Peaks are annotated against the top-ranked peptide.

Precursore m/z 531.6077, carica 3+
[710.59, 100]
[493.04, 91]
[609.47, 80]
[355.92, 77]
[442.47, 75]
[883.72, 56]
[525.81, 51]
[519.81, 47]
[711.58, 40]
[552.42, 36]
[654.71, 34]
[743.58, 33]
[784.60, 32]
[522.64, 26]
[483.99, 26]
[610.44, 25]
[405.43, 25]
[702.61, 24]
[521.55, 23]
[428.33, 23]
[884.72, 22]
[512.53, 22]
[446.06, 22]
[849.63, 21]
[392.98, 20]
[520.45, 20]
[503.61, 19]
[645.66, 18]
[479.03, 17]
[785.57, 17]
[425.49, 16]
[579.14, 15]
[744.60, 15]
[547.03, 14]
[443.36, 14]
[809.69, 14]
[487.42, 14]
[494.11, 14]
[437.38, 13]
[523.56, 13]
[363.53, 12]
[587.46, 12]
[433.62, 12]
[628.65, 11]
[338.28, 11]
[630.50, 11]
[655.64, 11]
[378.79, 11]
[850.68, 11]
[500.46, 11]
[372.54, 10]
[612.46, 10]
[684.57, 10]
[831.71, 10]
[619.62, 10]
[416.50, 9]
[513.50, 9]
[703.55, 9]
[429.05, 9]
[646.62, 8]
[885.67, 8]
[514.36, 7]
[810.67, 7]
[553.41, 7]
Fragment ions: 338.28 = y(2) +YR, 437.38 = y(3) +V, 552.42 = y(4) +D, 609.47 = y(5) +G, 710.59 = y(6) +T, 355.92 = y(6)^2+, 405.43 = y(7)^2+ +V, 654.71 = y(11)^2+, 784.60 = b(7), 392.98 = b(7)^2+, 883.72 = b(8) +V, 442.47 = b(8)^2+, 493.04 = b(9)^2+ +T, 521.55 = b(10)^2+ +G, 579.14 = b(11)^2+ +D, 628.65 = b(12)^2+ +V, 525.81 = precursor-H2O^3+, 553.41 = y(4) iso1, 610.44 = y(5) iso1, 711.58 = y(6) iso1, 785.57 = b(7) iso1, 884.72 = b(8) iso1
Leading candidate: DGLTHFLVTGDVYR [secure, 99%]
Monoisotopic mass: 1591.7995 Da
Precursor mass error: +1.1 ppm
Share of listed intensity explained: 57%
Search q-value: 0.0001
Organism: Selaginella moellendorffii

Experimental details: Sample origin: Selaginella moellendorffii. Native extract in Tris/NaCl/NP40 buffer; SEC or triple-column ion exchange (PolyWax, PolyWax, PolyCAT) HPLC fractionation; SP3 or ultrafiltration buffer exchange, reduction/alkylation, trypsin digest, C18 desalting; 75 min data-dependent LC-MS/MS on Orbitrap Fusion/Lumos. Sample details: run type: fraction series; material: green tissue; extract: native protein extract, size exclusion chromatography; fraction: SEC fraction 20. Proteolytic enzyme: trypsin. Spectrometer: Orbitrap Fusion Lumos. Fragment m/z values are accurate only to about 0.5.